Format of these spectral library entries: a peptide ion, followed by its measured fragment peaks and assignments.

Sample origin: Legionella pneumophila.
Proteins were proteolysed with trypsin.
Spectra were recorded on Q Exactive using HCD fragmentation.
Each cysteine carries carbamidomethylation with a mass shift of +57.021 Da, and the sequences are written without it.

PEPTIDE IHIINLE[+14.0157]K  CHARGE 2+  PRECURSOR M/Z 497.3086
251.150/100 <b2>
263.139/100
743.466/72 <y6>
129.102/68 <y1-H2O>
166.061/56
440.766/48 <y7++>
714.357/42
209.092/40
110.072/37 <H immonium>
630.382/36 <y5>
223.155/35 <a2>
234.124/35
116.071/31
147.113/29 <y1>
341.218/28 <int. IIN>
364.234/26 <b3>
591.361/24 <b5>
488.748/21
208.108/18
181.097/15
117.066/15
130.086/14 <y1-NH3>
517.298/14 <y4>
235.119/14
290.171/14 <y2>
166.053/14
120.081/13
404.156/12
704.445/11 <b6>
403.255/11 <y3>
769.388/11
302.361/11
391.234/11
272.160/10 <y2-H2O>
625.334/10
353.145/10
276.170/9
406.208/9
178.134/8
538.302/8
454.302/8 <int. IINL>
478.277/7 <int. HIIN>
484.277/7 <int. INLE[+14.0157]>
361.150/7
228.134/7
145.061/6
372.159/6
734.418/6
586.262/6
371.192/5 <int. NLE[+14.0157]>
422.166/5
200.139/5
136.076/5
558.266/5
440.280/5
173.128/5
325.151/5
880.524/4 <y7>
426.307/4
238.119/4
180.113/4
227.175/4
196.072/4
563.367/4 <a5>
Chance of being right: 0.90

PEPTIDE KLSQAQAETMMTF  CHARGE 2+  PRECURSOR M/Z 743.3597
267.134/100 <y2>
243.134/97
120.081/91 <F immonium>
104.053/88 <M immonium>
999.512/70
166.087/67 <y1>
1088.543/49 <b10>
233.096/45
129.103/44
374.175/43
157.134/39
957.502/36 <b9>
185.129/34
237.124/32
215.139/27
1173.560/23
200.103/22
227.176/21
136.076/20
939.492/20 <b9-H2O>
380.164/20 <y3-H2O>
299.172/19
138.055/19
1219.584/19 <b11>
313.155/18
101.072/18 <Q immonium>
714.405/17
201.124/17
249.124/16 <y2-H2O>
199.181/16
370.234/15
175.119/15
288.203/15
558.772/15
205.102/14
1116.538/14
856.454/14 <b8>
265.119/14
853.401/14
169.086/14
186.088/14
1070.532/14 <b10-H2O>
300.156/13
700.389/13
813.473/13
918.495/12
358.161/12
500.260/12
102.056/12 <E immonium>
187.108/12
656.376/12 <b6>
530.331/12
417.246/11
727.411/11 <b7>
183.077/11
904.457/11
470.249/11 <b9-H2O++>
376.172/11
617.330/11
789.432/11
110.072/11
273.145/11
182.082/11
560.305/10
Chance of being right: 0.99

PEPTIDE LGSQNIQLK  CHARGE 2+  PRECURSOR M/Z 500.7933
887.494/100 <y8>
615.382/56 <y5>
171.113/48 <b2>
830.473/44 <y7>
147.113/38 <y1>
388.255/28 <y3>
260.197/25 <y2>
129.102/23 <y1-H2O>
726.414/20 <y6-NH3>
130.086/20 <y1-NH3>
143.118/18 <a2>
743.441/17 <y6>
371.228/17 <y3-NH3>
216.098/17 <int. SQ>
233.132/16
101.071/14 <Q immonium>
370.245/13 <y3-H2O>
356.192/12 <int. QNI>
869.484/12 <y8-H2O>
105.066/9
435.245/9 <y8-H2O++>
383.708/9
483.220/8 <b5-NH3>
145.061/8 <int. GS>
261.127/7
242.150/7 <int. IQ>
214.654/7
870.469/7 <y8-NH3>
741.388/7 <b7>
258.145/7 <b3>
426.732/7
198.087/6 <int. SQ-H2O>
302.367/6
491.787/6 <precursor-H2O++>
330.141/5 <int. SQN>
136.076/5
120.081/5
175.119/5
568.308/5
723.378/5 <b7-H2O>
228.134/5 <int. NI>
242.186/5 <y2-H2O>
181.061/5
387.162/5 <int. GSQN>
724.358/4 <b7-NH3>
197.128/4
611.277/4
237.134/4
368.192/4 <b4-H2O>
598.355/4 <y5-NH3>
406.734/4 <y7-H2O++>
596.303/4 <b6-NH3>
455.224/4
240.134/4 <b3-H2O>
339.166/4
467.225/4
235.127/4
483.275/3
443.224/3 <int. SQNI>
110.072/3
243.109/3 <int. QN>
257.160/3
725.430/3
628.305/3
Chance of being right: 0.99

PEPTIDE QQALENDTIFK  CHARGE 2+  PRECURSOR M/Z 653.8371
311.135/100 <b3-NH3>
240.098/72 <b2-NH3>
866.425/66 <y7>
294.181/64 <y2>
644.830/62 <precursor-H2O++>
1050.546/55 <y9>
341.218/46
737.383/46 <y6>
147.113/41 <y1>
979.510/30 <y8>
129.102/30 <y1-H2O>
120.081/29 <F immonium>
239.114/26 <b2-H2O>
146.092/22
508.313/21 <y4>
302.362/21
129.066/21
882.395/19 <b8-H2O>
257.124/18 <b2>
130.086/16 <y1-NH3>
136.076/16
101.071/16 <a1>
995.479/15 <b9-H2O>
157.134/15 <int. AL-CO>
848.414/15 <y7-H2O>
141.102/14
212.103/14
781.349/13 <b7-H2O>
396.224/13
407.265/12 <y3>
169.097/12
623.340/12 <y5>
244.165/12
424.219/11 <b4-NH3>
310.151/11 <b3-H2O>
166.086/10
1142.547/9 <b10-H2O>
215.139/9 <int. TI>
864.384/9
283.140/9
211.119/9
128.082/8
328.161/8 <b3>
636.317/8
442.157/8
1137.568/8
110.072/8
201.123/8
555.241/8
185.129/7 <int. AL>
243.134/7 <int. LE>
423.235/7 <b4-H2O>
617.814/7
276.171/7 <y2-H2O>
539.263/7
173.128/6
197.128/6 <int. TI-H2O>
552.277/6 <b5-H2O>
222.087/6
1073.569/5
977.468/5
223.071/5
166.053/5
143.118/5
Chance of being right: 0.99